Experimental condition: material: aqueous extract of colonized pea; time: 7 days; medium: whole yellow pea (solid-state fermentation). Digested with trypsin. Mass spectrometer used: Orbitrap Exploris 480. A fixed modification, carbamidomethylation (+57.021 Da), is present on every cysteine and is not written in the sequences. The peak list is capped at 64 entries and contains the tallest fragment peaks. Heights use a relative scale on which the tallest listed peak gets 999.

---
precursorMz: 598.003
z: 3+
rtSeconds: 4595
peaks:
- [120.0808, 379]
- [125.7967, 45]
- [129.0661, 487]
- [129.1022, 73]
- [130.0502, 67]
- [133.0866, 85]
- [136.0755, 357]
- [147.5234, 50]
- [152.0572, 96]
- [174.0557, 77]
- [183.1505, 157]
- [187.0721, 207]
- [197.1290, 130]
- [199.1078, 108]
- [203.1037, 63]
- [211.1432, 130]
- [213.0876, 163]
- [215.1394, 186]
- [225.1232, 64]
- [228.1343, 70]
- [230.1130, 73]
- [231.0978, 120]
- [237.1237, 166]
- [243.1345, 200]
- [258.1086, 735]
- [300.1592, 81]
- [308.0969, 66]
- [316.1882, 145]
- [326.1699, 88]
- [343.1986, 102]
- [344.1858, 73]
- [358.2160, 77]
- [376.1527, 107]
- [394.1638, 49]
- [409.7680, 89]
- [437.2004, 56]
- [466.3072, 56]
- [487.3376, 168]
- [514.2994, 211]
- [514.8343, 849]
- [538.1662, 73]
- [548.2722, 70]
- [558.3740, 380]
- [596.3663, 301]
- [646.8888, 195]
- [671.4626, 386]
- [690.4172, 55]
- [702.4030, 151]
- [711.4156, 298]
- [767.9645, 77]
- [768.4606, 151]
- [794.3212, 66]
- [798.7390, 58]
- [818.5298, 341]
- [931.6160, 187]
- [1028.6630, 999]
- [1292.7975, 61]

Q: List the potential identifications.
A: AGEIETYPLFLAALRK
Probability: 0.99

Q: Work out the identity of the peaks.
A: 120.0808 is imm(F), 129.0661 is b2, 129.1022 is y1-18, 136.0755 is imm(Y), 183.1505 is int PL-28, 187.0721 is int GE, 203.1037 is int ET-28, 211.1432 is int PL, 213.0876 is int ET-18, 215.1394 is int EI-28, 225.1232 is int EI-18, 230.1130 is a3, 231.0978 is int ET, 243.1345 is int EI, 258.1086 is b3, 300.1592 is int GEI, 326.1699 is int IET-18, 344.1858 is int IET, 358.2160 is int PLF, 376.1527 is int ETY-18, 394.1638 is int ETY, 409.7680 is y7(2+), 466.3072 is y8(2+), 487.3376 is y4, 514.8343 is y9(2+), 558.3740 is y5, 596.3663 is y10(2+), 646.8888 is y11(2+), 671.4626 is y6, 702.4030 is y12-18(2+), 711.4156 is y12(2+), 767.9645 is y13(2+), 818.5298 is y7, 931.6160 is y8, 1028.6630 is y9, 1292.7975 is y11

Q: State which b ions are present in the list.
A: b2 and b3.

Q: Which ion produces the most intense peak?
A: What appears at m/z 1028.6630 is y9, namely the last 9 residues (PLFLAALRK), charge 1+.

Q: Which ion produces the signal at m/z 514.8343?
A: Assignment for m/z 514.8343: y9(2+), i.e. the last 9 residues (PLFLAALRK), charge 2+.